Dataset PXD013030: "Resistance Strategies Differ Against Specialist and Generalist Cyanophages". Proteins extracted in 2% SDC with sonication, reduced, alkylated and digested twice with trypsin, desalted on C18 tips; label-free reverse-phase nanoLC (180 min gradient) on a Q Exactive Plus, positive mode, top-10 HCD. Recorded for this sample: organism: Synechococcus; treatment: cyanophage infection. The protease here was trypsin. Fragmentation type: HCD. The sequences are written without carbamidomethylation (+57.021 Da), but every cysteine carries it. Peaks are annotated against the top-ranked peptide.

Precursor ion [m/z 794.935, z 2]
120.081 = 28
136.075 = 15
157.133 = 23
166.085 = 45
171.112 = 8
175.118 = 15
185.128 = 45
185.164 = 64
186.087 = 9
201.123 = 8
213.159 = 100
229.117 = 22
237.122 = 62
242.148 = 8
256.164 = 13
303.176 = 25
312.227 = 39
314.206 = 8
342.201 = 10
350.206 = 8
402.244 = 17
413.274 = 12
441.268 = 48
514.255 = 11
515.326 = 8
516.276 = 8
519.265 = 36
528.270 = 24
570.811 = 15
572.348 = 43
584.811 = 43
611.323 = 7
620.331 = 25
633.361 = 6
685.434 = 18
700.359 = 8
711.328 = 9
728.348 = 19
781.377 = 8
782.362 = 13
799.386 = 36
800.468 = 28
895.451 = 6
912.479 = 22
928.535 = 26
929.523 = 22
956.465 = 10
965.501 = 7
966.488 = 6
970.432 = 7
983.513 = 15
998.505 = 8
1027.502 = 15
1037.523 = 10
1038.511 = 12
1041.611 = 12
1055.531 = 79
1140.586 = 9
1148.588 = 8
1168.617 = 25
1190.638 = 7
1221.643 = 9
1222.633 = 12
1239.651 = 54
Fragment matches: 166.085 is y1 +F, 237.122 is y2 +A, 350.206 is y3 +L, 1148.588 is y12, 213.159 is b2 +VI, 312.227 is b3 +V, 441.268 is b4 +E, 998.505 is b10, 1055.531 is b11 +G, 1168.617 is b12 +I, 1239.651 is b13 +A, 1037.523 is b11-H2O, 1038.511 is b11-NH3, 1221.643 is b13-H2O, 1222.633 is b13-NH3, 185.164 is a2, 413.274 is a4, 157.133 is internal-IA-CO, 171.112 is internal-GI, 185.128 is internal-IA, 201.123 is internal-VE-CO, 229.117 is internal-VE, 242.148 is internal-GIA, 256.164 is internal-ALA, 342.201 is internal-IVE, 120.081 is immonium F
Ranking:
1) VIVEPTSGNTGIALAF (prob. 0.99)
Mods: none | Chemical formula: C72H117N17O23 | Matched intensity: 55% | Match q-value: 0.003 | Measured neutral mass: 1587.855 Da | Cleavage: one end was not made by the enzyme | Stretches of unproven order: V1-I2, P5-T10